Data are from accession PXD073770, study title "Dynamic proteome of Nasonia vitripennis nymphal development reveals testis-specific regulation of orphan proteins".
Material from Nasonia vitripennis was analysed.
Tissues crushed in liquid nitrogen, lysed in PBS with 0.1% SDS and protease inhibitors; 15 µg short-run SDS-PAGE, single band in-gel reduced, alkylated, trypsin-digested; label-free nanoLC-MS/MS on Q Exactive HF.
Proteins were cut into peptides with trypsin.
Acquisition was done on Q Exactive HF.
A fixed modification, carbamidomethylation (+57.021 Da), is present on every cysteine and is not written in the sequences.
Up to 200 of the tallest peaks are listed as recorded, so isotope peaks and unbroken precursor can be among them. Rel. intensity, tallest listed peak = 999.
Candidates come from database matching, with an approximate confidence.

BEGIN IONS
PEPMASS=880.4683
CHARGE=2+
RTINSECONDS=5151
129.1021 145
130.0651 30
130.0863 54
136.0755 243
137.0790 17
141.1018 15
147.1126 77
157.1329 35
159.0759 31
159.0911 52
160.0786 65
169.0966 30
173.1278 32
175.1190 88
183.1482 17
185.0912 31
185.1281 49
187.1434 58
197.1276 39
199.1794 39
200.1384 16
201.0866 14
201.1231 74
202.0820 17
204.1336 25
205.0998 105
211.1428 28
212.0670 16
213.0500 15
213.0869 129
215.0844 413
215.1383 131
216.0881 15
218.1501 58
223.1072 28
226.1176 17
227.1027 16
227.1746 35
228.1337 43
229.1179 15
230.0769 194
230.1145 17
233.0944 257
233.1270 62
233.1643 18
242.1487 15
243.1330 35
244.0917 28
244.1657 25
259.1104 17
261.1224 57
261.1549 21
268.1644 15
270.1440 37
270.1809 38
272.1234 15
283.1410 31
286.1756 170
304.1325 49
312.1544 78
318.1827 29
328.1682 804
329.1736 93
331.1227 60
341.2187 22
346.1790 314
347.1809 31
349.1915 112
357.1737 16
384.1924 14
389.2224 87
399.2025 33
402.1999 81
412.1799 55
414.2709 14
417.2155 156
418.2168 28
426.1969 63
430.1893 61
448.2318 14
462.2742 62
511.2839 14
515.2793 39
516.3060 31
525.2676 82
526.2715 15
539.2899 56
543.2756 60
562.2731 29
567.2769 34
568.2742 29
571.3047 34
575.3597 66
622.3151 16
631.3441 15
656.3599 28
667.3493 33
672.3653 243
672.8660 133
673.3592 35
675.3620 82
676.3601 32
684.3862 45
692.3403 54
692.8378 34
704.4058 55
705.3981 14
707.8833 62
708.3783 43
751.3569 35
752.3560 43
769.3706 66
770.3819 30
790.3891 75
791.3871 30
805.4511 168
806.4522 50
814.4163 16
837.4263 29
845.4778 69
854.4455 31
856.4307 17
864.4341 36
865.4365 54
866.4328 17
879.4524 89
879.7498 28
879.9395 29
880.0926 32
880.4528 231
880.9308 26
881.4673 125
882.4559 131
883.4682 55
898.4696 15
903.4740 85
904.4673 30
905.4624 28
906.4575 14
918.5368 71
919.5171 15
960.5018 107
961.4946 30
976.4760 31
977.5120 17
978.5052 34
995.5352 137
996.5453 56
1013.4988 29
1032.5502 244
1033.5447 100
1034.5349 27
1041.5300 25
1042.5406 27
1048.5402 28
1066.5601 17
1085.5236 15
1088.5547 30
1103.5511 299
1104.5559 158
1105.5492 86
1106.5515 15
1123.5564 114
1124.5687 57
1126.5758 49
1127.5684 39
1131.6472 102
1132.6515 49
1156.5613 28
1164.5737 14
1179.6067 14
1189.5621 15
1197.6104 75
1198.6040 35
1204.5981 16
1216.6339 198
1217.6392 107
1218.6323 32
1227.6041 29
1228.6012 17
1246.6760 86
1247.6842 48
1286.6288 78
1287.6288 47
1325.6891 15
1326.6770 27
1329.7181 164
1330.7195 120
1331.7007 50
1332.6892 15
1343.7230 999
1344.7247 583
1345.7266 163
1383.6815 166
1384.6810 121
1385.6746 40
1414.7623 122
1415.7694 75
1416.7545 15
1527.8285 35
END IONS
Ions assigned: y1-H2O = 129.1021, y1-NH3 = 130.0863, internal AP-CO = 141.1018, y1 = 147.1126, internal LA-CO = 157.1329, internal AP = 169.0966, internal PD-CO = 185.0912, internal LA = 185.1281, internal TL-CO = 187.1434, internal TL-H2O = 197.1276, internal LI-CO = 199.1794, y2-H2O = 200.1384, y2-NH3 = 201.1231, a2 = 205.0998, internal PD = 213.0869, b2-H2O = 215.0844, internal TL = 215.1383, b2-H2O M+1 = 216.0881, y2 = 218.1501, internal LI = 227.1746, internal NL = 228.1337, b2 = 233.0944, internal EL = 243.1330, internal TLA-H2O = 268.1644, internal TLA = 286.1756, internal PDV = 312.1544, a3 = 318.1827, b3-H2O = 328.1682, b3-H2O M+1 = 329.1736, b3 = 346.1790, b3 M+1 = 347.1809, y3 = 349.1915, a4 = 389.2224, b4-H2O = 399.2025, b4 = 417.2155, b4 M+1 = 418.2168, internal PDVN = 426.1969, y4 = 462.2742, y5 = 575.3597, y12²⁺ = 672.3653, y12²⁺ M+1 = 672.8660, y6 = 704.4058, y13²⁺ = 707.8833, y7 = 805.4511, y7 M+1 = 806.4522, y8 = 918.5368, y10 = 1131.6472, y10 M+1 = 1132.6515, y11 = 1246.6760, y11 M+1 = 1247.6842, y12 = 1343.7230, y12 M+1 = 1344.7247, y12 M+2 = 1345.7266, y13 = 1414.7623, y13 M+1 = 1415.7694, y14 = 1527.8285
Best hit: MTLAPDVNLTELIMAK
Match confidence: near certain, 99%
Modified residues: none
Monoisotopic mass: 1758.9260 Da
Bond coverage: 13 of 15
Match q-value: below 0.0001
Protein's organism: Nasonia vitripennis
Measured neutral mass: 1758.922 Da
Order taken from the database: M1-T2, V7-N8
Further peaks fit a co-eluting peptide: TGDGVLIAEIDLNLCR [z=2] - b2 = 159.0759, y1 = 175.1190, b4 = 331.1227, y3 = 448.2318, b6 = 543.2756, y4 = 562.2731, b7 = 656.3599, y5 = 675.3620, y6 = 790.3891, y7 = 903.4740, y9 = 1103.5511, y10 = 1216.6339, y11 = 1329.7181